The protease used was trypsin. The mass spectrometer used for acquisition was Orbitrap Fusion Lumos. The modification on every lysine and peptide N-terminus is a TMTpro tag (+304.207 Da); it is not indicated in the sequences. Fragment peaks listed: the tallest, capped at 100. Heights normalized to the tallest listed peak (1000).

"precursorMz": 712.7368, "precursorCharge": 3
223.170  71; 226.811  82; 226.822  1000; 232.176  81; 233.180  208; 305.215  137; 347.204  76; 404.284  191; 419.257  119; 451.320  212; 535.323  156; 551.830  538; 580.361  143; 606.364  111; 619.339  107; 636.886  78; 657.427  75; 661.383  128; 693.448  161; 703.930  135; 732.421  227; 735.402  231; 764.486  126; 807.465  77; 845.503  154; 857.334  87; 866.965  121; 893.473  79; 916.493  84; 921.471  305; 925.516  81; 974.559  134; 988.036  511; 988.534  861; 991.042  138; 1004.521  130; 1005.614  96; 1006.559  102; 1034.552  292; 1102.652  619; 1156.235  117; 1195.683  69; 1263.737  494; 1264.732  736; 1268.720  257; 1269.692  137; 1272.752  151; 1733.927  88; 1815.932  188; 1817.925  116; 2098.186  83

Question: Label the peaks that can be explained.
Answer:
y3 +ATR: 347.204
y6 +PKE: 1005.614
y7 +P: 1102.652
y7^2: 551.830
y9 +GL: 1272.752
y9^2: 636.886
y13^2: 866.965
b1 +V: 404.284
b2 +M: 535.323
b3 +A: 606.364
b4 +E: 735.402
b6 +EG: 921.471
b7 +L: 1034.552
a6: 893.473
a7: 1006.559
tag ion: 305.215

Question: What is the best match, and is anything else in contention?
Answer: VMAEEGLPPKEATR, 0.99

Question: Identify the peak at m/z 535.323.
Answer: m/z 535.323 is assigned as b2, that is, the first 2 residues (VM), charge 1+.

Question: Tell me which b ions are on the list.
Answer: b1, b2, b3, b4, b6 and b7.

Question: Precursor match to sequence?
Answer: theoretical_mz=712.7375; error=-0.9 ppm.